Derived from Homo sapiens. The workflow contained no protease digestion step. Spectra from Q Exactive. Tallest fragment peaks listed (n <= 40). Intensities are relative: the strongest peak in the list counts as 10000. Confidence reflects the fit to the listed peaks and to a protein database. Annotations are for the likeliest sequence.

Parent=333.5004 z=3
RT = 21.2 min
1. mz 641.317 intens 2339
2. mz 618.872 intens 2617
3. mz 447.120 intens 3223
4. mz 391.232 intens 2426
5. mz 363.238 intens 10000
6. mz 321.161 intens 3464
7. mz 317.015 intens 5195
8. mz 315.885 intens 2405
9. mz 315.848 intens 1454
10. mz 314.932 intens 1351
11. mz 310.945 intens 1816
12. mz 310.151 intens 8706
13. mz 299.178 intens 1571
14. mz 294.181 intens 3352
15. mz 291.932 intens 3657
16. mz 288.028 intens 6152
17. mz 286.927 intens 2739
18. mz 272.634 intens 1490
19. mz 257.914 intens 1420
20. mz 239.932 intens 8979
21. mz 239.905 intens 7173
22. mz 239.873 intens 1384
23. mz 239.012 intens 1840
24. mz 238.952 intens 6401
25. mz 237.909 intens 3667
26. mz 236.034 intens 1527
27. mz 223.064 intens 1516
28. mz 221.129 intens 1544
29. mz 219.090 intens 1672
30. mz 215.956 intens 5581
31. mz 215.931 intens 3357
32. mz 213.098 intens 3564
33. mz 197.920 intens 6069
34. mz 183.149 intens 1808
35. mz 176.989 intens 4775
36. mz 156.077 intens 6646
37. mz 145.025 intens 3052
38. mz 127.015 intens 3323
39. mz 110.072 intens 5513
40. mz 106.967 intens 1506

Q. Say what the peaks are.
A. 110.07 is Imm-H, 156.08 is y1, 213.10 is y2, 272.63 is y5(2+), 294.18 is b3-64, 310.15 is y3, 321.16 is y6(2+), 391.23 is b4-64, 641.32 is y6

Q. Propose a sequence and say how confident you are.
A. M[Oxidation]PLPPHPGH
Match confidence: 99%
Alternative assignments: none in contention

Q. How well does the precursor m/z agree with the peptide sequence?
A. Calculation gives m/z 333.5007, hence an error of -1.0 ppm.